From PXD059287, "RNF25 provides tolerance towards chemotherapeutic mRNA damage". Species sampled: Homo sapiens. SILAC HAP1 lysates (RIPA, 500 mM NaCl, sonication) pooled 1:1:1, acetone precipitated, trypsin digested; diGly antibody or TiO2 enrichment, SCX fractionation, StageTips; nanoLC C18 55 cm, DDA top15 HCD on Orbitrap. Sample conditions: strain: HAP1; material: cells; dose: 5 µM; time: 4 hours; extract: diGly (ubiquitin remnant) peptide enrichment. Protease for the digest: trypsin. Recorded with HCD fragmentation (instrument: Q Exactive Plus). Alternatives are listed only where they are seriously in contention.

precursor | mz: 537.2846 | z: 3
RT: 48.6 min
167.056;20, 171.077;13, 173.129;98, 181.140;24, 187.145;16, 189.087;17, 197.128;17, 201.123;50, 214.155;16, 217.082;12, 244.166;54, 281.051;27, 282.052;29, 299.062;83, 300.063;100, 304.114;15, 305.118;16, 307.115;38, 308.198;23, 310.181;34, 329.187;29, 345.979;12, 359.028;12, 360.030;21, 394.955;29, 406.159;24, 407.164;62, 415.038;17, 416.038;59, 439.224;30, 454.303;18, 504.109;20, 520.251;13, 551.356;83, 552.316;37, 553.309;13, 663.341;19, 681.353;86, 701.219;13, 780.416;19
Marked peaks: y1 = 181.14, y2 = 310.18, y3 = 439.22, y4 = 552.32, y5 = 681.35, y6 = 780.42, b2 = 201.12, b3 = 329.19, y5-H2O = 663.34, b5-H2O = 553.31, a2 = 173.13
Leading candidate: TVQIEASTVEIEER(+6) (99%)
Mods: a heavy SILAC label on R14 | Molecular formula: C61[13C]6H114N18O27 | Explained intensity: 33% | Bonds covered: 8 of 13 | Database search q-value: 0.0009 | Taxon: Homo sapiens | Residues the ladder does not order: T1-V2, I4-T8